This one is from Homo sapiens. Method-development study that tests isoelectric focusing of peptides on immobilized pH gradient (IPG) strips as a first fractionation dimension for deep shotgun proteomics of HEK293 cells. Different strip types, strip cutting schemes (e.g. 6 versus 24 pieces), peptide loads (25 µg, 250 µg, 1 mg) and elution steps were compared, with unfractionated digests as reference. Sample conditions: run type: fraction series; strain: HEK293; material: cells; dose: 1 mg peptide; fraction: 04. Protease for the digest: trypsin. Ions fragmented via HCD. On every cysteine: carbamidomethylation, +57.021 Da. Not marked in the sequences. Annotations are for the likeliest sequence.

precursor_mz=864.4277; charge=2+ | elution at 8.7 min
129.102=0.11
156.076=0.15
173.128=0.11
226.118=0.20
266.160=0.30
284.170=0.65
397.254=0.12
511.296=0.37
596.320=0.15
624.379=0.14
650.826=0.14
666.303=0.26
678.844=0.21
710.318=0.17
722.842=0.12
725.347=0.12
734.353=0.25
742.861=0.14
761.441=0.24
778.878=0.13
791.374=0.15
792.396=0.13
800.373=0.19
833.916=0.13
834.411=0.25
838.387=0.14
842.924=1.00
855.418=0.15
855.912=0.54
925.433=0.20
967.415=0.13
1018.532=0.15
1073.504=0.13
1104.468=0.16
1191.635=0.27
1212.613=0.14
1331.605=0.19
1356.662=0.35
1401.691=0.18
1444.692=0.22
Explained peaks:
129.102,y1-H2O
226.118,b2-H2O
266.160,y2-H2O
284.170,y2
397.254,y3
511.296,y4
624.379,y5
666.303,b12²⁺
678.844,y12²⁺
710.318,b7
722.842,b13²⁺
734.353,y13-NH3²⁺
742.861,y13²⁺
761.441,y6
791.374,b14²⁺
792.396,y14²⁺
838.387,b8
855.418,precursor-H2O²⁺
855.912,precursor-NH3²⁺
967.415,b9
1018.532,y8
1104.468,b10
1212.613,y10
1331.605,b12
1356.662,y12
1444.692,b13
Leading candidate: [Carbamyl]-TVQGSGHQEHINIHK (confidence 99%)
PTMs: carbamylation on the N-terminus | Precursor mass error: -5.3 ppm | Intensity explained: 65% | Protein: Src substrate cortactin (CTTN, Q14247) | Residues: 43-57 | Taxon: Homo sapiens | Neutral mass: 1726.841 Da | Order not fixed by the main ion series: G4-S5, G6-H7